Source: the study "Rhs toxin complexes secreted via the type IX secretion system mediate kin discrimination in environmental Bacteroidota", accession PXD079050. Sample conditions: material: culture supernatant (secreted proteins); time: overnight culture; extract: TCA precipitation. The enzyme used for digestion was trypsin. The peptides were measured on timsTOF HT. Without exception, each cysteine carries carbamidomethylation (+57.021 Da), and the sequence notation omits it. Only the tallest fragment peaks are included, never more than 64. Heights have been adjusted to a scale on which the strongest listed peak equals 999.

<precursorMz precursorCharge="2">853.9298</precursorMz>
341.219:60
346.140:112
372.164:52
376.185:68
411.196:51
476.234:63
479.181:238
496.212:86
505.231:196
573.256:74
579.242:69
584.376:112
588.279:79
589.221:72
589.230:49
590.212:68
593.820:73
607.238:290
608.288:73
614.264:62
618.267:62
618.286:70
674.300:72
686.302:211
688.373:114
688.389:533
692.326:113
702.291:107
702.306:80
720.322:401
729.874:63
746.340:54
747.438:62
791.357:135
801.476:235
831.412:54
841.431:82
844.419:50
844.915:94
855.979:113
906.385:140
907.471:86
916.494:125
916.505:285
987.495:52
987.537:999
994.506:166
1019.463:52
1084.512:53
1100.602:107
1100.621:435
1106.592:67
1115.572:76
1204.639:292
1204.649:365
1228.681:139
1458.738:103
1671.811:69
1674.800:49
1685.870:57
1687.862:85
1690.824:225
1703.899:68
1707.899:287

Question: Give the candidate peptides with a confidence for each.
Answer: FTDDQIADIGEEIIK - very high

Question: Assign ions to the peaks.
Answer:
346.140 b3-H2O
479.181 b4
579.242 a5
589.221 b5-H2O
590.212 b5-NH3
607.238 b5
688.389 y6
692.326 a6
702.306 b6-H2O
720.322 b6
729.874 y13++
791.357 b7
801.476 y7
844.915 p-H2O++
906.385 b8
916.494 y8
987.537 y9
1019.463 b9
1100.621 y10
1228.681 y11
1458.738 y13